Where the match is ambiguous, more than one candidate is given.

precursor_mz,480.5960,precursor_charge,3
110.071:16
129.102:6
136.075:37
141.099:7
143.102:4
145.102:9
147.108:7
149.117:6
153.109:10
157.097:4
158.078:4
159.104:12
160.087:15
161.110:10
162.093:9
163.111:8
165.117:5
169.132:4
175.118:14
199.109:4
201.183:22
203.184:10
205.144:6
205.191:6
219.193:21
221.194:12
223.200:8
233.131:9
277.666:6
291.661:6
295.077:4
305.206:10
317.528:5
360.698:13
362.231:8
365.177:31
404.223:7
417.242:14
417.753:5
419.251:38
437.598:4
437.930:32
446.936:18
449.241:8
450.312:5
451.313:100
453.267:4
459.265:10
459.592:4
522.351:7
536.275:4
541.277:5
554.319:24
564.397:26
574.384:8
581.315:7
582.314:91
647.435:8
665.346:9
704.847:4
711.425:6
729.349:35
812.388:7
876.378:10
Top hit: [+304.2054]-GGYM[+15.9949]M[+15.9949]IK[+304.2054], probability 99%
Formula: C49[13C]14H106N14[15N]2O17S2; Precursor error: -7.8 ppm; Matched intensity: 48%; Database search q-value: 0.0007; Protein: Eukaryotic translation initiation factor 5A (PHATRDRAFT_17954, B7FR46); Protein positions: 30-36
Peaks accounted for: 136.075 immonium Y | 295.077 internal-M[+15.9949]M[+15.9949] | 362.231 b1 | 419.251 b2 | 451.313 y1 | 459.265 parent-CH4SO(3+) | 554.319 a3 | 564.397 y2 | 582.314 b3 | 647.435 y3-CH4SO | 665.346 b4-CH4SO | 711.425 y3 | 729.349 b4 | 812.388 b5-CH4SO | 876.378 b5

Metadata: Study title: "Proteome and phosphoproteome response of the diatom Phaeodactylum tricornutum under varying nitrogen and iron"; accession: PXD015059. Sample organism: Phaeodactylum tricornutum. The sample: material: cells. Protease used: trypsin. Which instrument? LTQ Orbitrap Velos.